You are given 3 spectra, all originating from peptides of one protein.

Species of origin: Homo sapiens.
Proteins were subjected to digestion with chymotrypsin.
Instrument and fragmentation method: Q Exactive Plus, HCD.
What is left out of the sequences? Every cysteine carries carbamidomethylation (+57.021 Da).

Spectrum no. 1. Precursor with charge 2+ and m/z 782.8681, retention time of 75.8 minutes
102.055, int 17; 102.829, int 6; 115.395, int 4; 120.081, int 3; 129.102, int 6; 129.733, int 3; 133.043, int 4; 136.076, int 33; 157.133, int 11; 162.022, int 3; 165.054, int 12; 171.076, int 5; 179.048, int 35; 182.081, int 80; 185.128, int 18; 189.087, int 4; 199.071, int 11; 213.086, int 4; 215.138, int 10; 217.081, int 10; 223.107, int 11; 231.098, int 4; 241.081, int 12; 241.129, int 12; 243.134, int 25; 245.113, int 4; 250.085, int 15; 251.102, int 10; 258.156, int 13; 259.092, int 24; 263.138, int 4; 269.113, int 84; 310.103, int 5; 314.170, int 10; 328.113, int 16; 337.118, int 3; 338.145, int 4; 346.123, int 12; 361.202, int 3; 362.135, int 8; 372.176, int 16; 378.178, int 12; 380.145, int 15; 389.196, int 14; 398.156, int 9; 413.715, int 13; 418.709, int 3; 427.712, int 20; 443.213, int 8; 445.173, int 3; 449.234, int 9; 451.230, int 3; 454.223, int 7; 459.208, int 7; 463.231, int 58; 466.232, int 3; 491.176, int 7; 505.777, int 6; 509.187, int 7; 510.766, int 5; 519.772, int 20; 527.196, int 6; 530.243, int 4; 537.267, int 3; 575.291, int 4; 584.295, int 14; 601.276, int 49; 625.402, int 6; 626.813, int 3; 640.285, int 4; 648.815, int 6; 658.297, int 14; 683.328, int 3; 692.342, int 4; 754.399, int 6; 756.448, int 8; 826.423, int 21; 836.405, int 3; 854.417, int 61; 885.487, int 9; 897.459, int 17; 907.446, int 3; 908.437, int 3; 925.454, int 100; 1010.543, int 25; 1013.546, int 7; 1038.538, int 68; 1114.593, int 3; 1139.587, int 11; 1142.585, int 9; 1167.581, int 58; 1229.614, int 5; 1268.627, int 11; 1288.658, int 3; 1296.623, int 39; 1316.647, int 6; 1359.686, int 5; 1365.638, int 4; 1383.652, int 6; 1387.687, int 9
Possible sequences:
- TRMPDGPVALEESY | 99%
Peak annotations:
imm. E 102.055
imm. Y 136.076
internal-AL-CO 157.133
y1 182.081
internal-AL 185.128
internal-ES-CO 189.087
internal-ES-H2O 199.071
internal-PD 213.086
internal-LE-CO 215.138
internal-ES 217.081
internal-EE-CO 231.098
internal-EE-H2O 241.081
b2-NH3 241.129
internal-LE 243.134
y2-H2O 251.102
b2 258.156
internal-EE 259.092
y2 269.113
internal-ALE 314.170
internal-EES-H2O 328.113
internal-EES 346.123
a3 361.202
internal-LEE 372.176
b7^2 378.178
y3-H2O 380.145
b3 389.196
y3 398.156
b8-H2O^2 418.709
b8^2 427.712
internal-ALEE 443.213
b9-H2O^2 454.223
internal-LEES 459.208
b9^2 463.231
internal-PDGPV 466.232
y4-H2O 509.187
b10-H2O^2 510.766
b10^2 519.772
y4 527.196
internal-PDGPVA 537.267
b11-H2O^2 575.291
b11^2 584.295
b5 601.276
y5 640.285
b12^2 648.815
b6 658.297
b13-H2O^2 683.328
a8 826.423
b8-H2O 836.405
b8 854.417
a9 897.459
y8 907.446
b9 925.454
a10 1010.543
b10 1038.538
a11 1139.587
b11 1167.581
a12 1268.627
b12 1296.623
b13-H2O 1365.638
b13 1383.652

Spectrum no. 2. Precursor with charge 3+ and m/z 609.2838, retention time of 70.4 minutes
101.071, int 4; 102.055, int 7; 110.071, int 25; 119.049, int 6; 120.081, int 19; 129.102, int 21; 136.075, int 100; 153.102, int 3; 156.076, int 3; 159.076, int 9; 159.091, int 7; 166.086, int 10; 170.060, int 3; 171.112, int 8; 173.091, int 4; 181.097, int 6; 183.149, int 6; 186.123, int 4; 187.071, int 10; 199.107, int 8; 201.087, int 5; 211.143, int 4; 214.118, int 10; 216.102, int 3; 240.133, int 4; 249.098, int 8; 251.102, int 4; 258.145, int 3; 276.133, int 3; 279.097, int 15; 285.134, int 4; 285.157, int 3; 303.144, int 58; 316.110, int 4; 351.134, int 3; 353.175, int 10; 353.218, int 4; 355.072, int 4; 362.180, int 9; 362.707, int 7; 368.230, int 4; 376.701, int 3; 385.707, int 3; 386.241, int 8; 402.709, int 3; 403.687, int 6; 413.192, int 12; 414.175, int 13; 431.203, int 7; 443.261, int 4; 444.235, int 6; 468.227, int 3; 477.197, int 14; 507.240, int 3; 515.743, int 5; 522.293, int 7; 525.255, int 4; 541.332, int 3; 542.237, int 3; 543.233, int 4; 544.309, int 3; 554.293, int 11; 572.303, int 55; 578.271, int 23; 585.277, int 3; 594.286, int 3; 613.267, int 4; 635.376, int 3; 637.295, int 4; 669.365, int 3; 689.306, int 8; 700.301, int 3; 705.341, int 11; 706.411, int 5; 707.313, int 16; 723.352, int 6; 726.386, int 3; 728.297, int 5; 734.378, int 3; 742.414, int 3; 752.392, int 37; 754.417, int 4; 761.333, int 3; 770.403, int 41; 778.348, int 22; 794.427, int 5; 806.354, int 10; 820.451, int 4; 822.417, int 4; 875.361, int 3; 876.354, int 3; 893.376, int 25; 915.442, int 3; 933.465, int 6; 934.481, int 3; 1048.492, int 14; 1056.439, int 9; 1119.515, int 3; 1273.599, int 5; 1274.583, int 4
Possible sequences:
- KGTVGEPTYDAEFQHF | 99%
Peak annotations:
imm. Q 101.071
imm. E 102.055
imm. H 110.071
imm. F 120.081
imm. Y 136.075
internal-GT 159.076
y1 166.086
internal-PT-CO 171.112
internal-AE-CO 173.091
internal-PT-H2O 181.097
b2 186.123
internal-GE 187.071
internal-PT 199.107
internal-AE 201.087
y3^2 216.102
internal-GTV-H2O 240.133
internal-YD-CO 251.102
internal-GTV 258.145
internal-FQ 276.133
internal-YD 279.097
y2-H2O 285.134
y2 303.144
b4-H2O 368.230
b8-H2O^2 376.701
b8^2 385.707
b4 386.241
y3-H2O 413.192
y3-NH3 414.175
y3 431.203
b5 443.261
internal-PTYD 477.197
b10-H2O^2 515.743
internal-EFQH 542.237
a6 544.309
b6-H2O 554.293
b6 572.303
y4 578.271
y5-H2O 689.306
y5 707.313
b8-H2O 752.392
b8 770.403
y6 778.348
y7-H2O 875.361
y7-NH3 876.354
y7 893.376
b9 933.465
b10 1048.492
y8 1056.439

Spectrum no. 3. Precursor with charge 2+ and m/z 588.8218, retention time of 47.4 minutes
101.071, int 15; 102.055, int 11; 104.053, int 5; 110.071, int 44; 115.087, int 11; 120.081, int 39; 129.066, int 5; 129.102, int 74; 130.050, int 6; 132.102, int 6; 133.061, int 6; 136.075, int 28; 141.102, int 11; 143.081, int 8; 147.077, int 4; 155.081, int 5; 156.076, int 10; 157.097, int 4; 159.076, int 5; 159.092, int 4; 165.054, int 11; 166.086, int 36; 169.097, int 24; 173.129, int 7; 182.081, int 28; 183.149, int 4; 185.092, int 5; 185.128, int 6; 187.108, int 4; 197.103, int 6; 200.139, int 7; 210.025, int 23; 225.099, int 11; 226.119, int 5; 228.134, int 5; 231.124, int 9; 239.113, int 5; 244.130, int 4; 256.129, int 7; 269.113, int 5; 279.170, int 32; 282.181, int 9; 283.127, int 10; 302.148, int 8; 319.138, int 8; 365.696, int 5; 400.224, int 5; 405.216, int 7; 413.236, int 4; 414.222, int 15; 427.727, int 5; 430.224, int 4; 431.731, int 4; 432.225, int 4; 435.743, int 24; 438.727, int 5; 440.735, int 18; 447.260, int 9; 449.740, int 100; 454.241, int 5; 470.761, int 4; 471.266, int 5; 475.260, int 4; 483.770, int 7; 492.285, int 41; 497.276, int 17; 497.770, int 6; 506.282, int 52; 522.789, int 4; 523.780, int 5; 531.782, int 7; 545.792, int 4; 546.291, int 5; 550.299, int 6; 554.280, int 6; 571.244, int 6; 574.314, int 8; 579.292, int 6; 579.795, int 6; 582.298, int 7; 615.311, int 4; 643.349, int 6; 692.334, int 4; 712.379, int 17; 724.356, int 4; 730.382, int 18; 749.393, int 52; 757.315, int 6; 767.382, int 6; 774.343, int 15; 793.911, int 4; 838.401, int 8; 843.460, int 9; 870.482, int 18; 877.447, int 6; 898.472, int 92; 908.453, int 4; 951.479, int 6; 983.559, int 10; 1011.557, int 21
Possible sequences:
- KDRAATSPALF | 99%
Peak annotations:
imm. F 120.081
y1 166.086
b2-H2O 226.119
b2 244.130
internal-SPA 256.129
y2 279.170
internal-PAL 282.181
b7^2 365.696
b8-H2O^2 405.216
b8^2 414.222
b9-H2O^2 440.735
y4 447.260
b9^2 449.740
b4-NH3 454.241
b4 471.266
b10-H2O^2 497.276
b10-NH3^2 497.770
b10^2 506.282
b6 643.349
b7-H2O 712.379
b7 730.382
a9 870.482
b9 898.472
a10 983.559
b10 1011.557

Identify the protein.
Cytoplasmic dynein 1 heavy chain 1 (DYNC1H1, Q14204).